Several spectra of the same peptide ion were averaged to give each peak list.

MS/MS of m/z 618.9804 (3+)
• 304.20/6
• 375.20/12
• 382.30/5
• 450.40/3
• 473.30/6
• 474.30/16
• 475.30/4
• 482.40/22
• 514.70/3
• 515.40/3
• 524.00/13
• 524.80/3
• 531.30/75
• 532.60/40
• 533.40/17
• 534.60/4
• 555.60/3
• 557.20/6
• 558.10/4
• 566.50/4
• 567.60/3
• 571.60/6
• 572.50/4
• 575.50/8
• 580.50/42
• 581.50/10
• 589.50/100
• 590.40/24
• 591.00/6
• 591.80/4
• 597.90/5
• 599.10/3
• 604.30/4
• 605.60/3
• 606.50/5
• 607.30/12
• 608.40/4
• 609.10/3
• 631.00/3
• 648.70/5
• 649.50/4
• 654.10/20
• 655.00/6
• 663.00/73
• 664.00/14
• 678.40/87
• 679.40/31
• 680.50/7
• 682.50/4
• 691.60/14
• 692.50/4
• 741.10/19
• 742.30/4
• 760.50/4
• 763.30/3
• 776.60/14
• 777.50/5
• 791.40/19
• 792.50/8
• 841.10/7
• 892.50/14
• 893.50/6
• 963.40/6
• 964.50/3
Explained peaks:
| m/z | ion |
|---|---|
| 304.20 | y(2) +ER |
| 375.20 | y(3) +A |
| 474.30 | y(4) +V |
| 531.30 | y(5) +G |
| 678.40 | y(6) +F |
| 791.40 | y(7) +I |
| 892.50 | y(8) +T |
| 604.30 | y(11)++ +DSL |
| 763.30 | b(6) |
| 963.40 | b(8) +SL |
| 482.40 | b(8)++ |
| 532.60 | b(9)++ +T |
| 589.50 | b(10)++ +I |
| 663.00 | b(11)++ +F |
| 691.60 | b(12)++ +G |
| 741.10 | b(13)++ +V |
| 776.60 | b(14)++ +A |
| 841.10 | b(15)++ +E |
| 524.00 | b(9)-H2O++ |
| 580.50 | b(10)-H2O++ |
| 475.30 | y(4) 13C |
| 679.40 | y(6) 13C |
| 792.50 | y(7) 13C |
| 893.50 | y(8) 13C |
| 964.50 | b(8) 13C |
What it could be:
* M[+15.9949]KKEDDSLTIFGVAER (prob. 0.99)
Modified residues: oxidation on M1
Formula: C79H131N21O28S
Explained intensity: 73%
Cleavages seen: 10 of 15
Source protein: Neurofascin (Nfasc, P97685)
Position in protein: 570-585
Residues the ladder does not order: M1-D5, S7-L8

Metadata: organism=Rattus norvegicus. Peptide fragmentation: CID. Fragment masses are of low resolution, good to about 0.5 m/z.